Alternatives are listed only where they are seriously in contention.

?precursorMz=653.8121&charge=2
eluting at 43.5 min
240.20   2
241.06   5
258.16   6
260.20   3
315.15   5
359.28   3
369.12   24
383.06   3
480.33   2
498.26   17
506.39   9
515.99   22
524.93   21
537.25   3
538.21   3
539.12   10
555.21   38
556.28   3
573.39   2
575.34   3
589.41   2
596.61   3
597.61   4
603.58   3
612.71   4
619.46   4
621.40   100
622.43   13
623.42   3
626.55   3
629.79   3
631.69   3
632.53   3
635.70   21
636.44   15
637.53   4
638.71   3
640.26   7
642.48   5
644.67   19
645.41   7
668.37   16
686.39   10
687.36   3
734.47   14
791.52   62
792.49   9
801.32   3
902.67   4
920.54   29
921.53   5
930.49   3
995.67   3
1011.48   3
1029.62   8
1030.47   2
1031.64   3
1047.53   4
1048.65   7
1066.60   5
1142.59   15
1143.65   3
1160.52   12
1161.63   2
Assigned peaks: 260.20 [y2] | 506.39 [y4] | 621.40 [y5] | 734.47 [y6] | 791.52 [y7] | 920.54 [y8] | 1048.65 [y9] | 524.93 [y9++] | 589.41 [y10++] | 573.39 [b5] | 686.39 [b6] | 801.32 [b7] | 1047.53 [b9] | 1160.52 [b10] | 1031.64 [y9-NH3] | 515.99 [y9-H2O++] | 241.06 [b2-H2O] | 369.12 [b3-H2O] | 498.26 [b4-H2O] | 555.21 [b5-H2O] | 668.37 [b6-H2O] | 930.49 [b8-H2O] | 1142.59 [b10-H2O] | 644.67 [precursor-H2O++] | 622.43 [y5 isotope] | 687.36 [b6 isotope] | 792.49 [y7 isotope] | 921.53 [y8 isotope] | 1161.63 [b10 isotope]
ID: EEQEGIDM[+15.9949]VLK
Match probability: 99%
PTMs: oxidation on M8; Calculated monoisotopic mass: 1305.6122 Da; Explained intensity: 74%; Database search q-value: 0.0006; From protein: Methionyl-tRNA synthetase (SAMN02745229_03017, A0A1M6AS48); Protein positions: 482-492; Protein's organism: Butyrivibrio fibrisolvens; Observed mass: 1305.610 Da; Order not fixed by the main ion series: M8-V9

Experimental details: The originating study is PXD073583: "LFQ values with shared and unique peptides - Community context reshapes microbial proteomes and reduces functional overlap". Recorded for this sample: medium: YCFA medium. Proteins were cut into peptides with trypsin. MS2 fragmentation method: CID. Fragments were measured at unit resolution, so match them within 0.5 m/z.